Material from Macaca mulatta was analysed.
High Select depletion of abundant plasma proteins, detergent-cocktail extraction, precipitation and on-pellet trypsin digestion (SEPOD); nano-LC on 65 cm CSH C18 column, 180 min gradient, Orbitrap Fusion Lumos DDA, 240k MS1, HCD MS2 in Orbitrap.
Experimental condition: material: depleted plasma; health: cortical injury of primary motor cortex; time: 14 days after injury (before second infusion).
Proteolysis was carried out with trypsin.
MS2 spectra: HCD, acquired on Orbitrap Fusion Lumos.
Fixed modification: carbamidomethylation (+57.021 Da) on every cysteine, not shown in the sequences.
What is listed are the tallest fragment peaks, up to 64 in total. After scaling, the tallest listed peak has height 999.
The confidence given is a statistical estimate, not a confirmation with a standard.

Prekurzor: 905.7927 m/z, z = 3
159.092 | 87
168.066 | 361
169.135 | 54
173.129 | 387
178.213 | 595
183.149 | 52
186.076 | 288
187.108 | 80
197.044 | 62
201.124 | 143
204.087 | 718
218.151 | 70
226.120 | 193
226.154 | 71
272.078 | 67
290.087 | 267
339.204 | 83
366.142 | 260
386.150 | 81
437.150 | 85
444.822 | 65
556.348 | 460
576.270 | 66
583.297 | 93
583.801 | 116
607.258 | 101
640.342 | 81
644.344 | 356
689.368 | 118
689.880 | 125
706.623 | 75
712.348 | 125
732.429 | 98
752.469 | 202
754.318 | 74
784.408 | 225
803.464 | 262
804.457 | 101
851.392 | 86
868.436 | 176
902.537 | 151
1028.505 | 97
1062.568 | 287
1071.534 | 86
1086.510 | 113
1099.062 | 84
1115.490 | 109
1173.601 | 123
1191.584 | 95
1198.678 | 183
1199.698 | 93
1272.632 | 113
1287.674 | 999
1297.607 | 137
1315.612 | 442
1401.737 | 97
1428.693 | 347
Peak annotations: [(159.09, "immonium W"), (173.13, "a2"), (201.12, "b2"), (226.12, "int. PQ"), (339.20, "int. QLP"), (386.15, "int. PQC"), (644.34, "y11++"), (712.35, "b6"), (732.43, "y6"), (803.46, "y7"), (868.44, "b8"), (902.54, "y8"), (1062.57, "y9"), (1086.51, "b9"), (1173.60, "y10-NH3"), (1287.67, "y11"), (1297.61, "b11-H2O"), (1315.61, "b11"), (1428.69, "b12")]
Shortlist:
- SITCIHGVW[Dioxidation]TQLPQCVATDQLKK, 0.40